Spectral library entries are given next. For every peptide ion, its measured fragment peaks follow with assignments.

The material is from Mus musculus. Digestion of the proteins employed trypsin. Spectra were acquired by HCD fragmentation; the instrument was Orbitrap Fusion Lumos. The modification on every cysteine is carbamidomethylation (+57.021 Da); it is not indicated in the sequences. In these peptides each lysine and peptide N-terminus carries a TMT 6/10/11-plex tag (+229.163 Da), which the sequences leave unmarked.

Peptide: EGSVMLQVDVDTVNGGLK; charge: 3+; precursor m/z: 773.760
(178.204,12)
(187.108,7) = int SV
(215.103,8) = int VD
(217.082,4) = int DT
(230.170,21) = cleaved tag
(242.150,10) = int LQ
(298.140,4)
(325.151,5)
(326.135,3)
(343.161,7) = int QVD
(359.213,4) = b1
(367.192,4)
(376.276,37) = y1
(423.733,6)
(489.360,11) = y2
(497.329,4)
(503.267,11) = b3
(546.382,13) = y3
(574.340,9) = a4
(584.324,3) = b4-H2O
(602.335,51) = b4
(603.403,31) = y4
(610.412,8)
(700.419,9) = y5-NH3
(705.381,6) = a5
(717.446,47) = y5
(733.375,100) = b5
(799.488,3) = y6-NH3
(816.514,10) = y6
(818.463,5) = a6
(846.459,42) = b6
(863.486,4)
(917.561,7) = y7
(946.522,5) = a7
(974.517,36) = b7
(1015.570,4) = y8-NH3
(1032.588,11) = y8
(1073.586,7) = b8
(1188.612,21) = b9
(1246.682,4) = y10
Probability: 99%

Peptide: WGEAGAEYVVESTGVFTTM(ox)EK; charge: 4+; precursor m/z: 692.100
(120.081,11) = immonium F
(123.080,12)
(125.060,4)
(136.076,47) = immonium Y
(137.096,5)
(139.075,4)
(154.123,13)
(157.134,7)
(159.092,6) = immonium W
(171.149,14)
(178.202,84)
(189.091,4)
(212.103,6)
(230.170,14) = cleaved tag
(294.681,5)
(376.276,29) = y1
(428.214,5)
(505.319,22) = y2
(523.344,9)
(588.356,10) = y3-CH4SO
(602.313,12) = b3
(632.396,5)
(652.355,14) = y3
(673.352,13) = b4
(689.404,14) = y4-CH4SO
(730.372,25) = b5
(753.403,8) = y4
(773.417,5) = a6
(790.452,16) = y5-CH4SO
(801.410,31) = b6
(833.507,9)
(854.450,16) = y5
(902.455,7) = a7
(914.405,11)
(930.452,100) = b7
(937.518,18) = y6-CH4SO
(1001.520,12) = y6
(1093.515,30) = b8
(1192.582,9) = b9
(1193.587,10) = b9 13C
Probability: 99%

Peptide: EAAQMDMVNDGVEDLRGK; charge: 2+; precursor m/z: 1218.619
(159.091,7)
(178.201,39)
(178.207,7)
(230.170,47) = cleaved tag
(270.145,9)
(331.218,18) = a1
(359.213,40) = b1
(376.276,12) = y1
(402.255,10) = a2
(430.250,38) = b2
(433.297,15) = y2
(473.292,11) = a3
(501.287,29) = b3
(601.350,11) = a4
(629.346,27) = b4
(633.359,12)
(685.456,20) = y4-NH3
(702.482,100) = y4
(760.388,9) = b5
(781.916,11)
(817.510,10) = y5
(875.412,54) = b6
(1006.453,20) = b7
(1040.491,7)
(1085.617,11) = y8-NH3
(1097.501,24)
(1102.641,70) = y8
(1105.521,11) = b8
(1210.105,11) = precursor-NH3++
(1210.604,30) = precursor-NH3++ 13C
(1331.705,7) = y10
(1334.593,16) = b10
(1335.595,21) = b10 13C
(1499.744,8)
(1500.749,19)
(1561.819,13) = y12
(1562.821,30)
(1677.845,9)
(1735.746,10)
(1808.887,12)
Probability: 99%